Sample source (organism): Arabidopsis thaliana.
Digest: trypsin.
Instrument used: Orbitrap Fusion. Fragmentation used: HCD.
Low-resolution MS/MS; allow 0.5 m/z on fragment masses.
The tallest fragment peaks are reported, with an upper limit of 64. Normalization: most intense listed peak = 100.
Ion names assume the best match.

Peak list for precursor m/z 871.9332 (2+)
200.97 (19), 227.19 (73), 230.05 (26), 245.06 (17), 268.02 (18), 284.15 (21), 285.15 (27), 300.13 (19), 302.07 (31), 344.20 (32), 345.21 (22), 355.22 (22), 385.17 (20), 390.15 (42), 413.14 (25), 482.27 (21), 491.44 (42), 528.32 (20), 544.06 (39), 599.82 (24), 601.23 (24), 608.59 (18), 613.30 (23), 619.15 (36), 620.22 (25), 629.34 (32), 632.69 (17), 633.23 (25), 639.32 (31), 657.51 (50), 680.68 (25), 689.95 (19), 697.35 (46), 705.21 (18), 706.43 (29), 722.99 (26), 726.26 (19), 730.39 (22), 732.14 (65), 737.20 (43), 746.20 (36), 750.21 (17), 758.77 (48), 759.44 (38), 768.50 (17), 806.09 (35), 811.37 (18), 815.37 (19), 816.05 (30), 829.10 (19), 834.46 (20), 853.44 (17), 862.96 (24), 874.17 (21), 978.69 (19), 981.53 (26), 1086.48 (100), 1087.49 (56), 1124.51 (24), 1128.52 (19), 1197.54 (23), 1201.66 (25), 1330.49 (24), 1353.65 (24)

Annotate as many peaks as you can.
390.15 → y3
491.44 → y4
619.15 → y5
732.14 → y6
1086.48 → y9
544.06 → y9²⁺
608.59 → y10²⁺
1330.49 → y11
730.39 → y12²⁺
758.77 → y13²⁺
815.37 → y14²⁺
227.19 → b2
284.15 → b3
413.14 → b4
528.32 → b5
657.51 → b6
1124.51 → b10
1353.65 → b12
746.20 → b13²⁺
601.23 → y5-H2O
1197.54 → y10-H2O
639.32 → b6-H2O
385.17 → a4
629.34 → a6
862.96 → prec-H2O²⁺
1087.49 → y9 isotope

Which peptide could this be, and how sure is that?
{"LLGEDEPEKLQTHFS": "99%"}

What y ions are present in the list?
y3, y4, y5, y6, y9, y10, y11, y12, y13 and y14.